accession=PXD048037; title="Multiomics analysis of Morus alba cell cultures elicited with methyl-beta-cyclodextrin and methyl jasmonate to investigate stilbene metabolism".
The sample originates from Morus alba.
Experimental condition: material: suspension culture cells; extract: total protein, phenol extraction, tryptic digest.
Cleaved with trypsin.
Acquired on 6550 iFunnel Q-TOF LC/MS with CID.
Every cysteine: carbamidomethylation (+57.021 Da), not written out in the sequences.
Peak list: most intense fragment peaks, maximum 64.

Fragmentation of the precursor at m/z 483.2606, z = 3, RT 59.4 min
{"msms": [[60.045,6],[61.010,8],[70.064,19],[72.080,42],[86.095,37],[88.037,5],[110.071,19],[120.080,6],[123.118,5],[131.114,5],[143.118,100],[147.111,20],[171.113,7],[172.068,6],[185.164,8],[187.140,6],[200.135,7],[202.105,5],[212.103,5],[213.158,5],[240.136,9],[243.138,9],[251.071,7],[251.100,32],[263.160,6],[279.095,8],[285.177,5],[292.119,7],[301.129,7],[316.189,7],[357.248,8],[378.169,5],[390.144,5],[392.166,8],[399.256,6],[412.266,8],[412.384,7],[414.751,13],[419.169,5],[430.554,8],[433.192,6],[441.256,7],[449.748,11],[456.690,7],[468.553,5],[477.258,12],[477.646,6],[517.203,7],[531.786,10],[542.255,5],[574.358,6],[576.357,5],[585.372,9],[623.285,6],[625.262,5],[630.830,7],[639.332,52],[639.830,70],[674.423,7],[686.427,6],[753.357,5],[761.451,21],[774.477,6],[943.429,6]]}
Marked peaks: 60.045 [imm(S)] | 70.064 [imm(P)] | 72.080 [imm(V)] | 86.095 [imm(L/I)] | 110.071 [imm(H)] | 120.080 [imm(F)] | 143.118 [a2] | 147.111 [y1] | 171.113 [b2] | 240.136 [b3-H2O] | 301.129 [internal YH] | 441.256 [y8-NH3^2] | 477.258 [precursor-H2O^3] | 517.203 [internal SEYH] | 639.332 [y11^2] | 639.830 [y11^2+i] | 761.451 [y7]
Putative peptide: GLSEYHPISFVAK
Est. probability: 0.65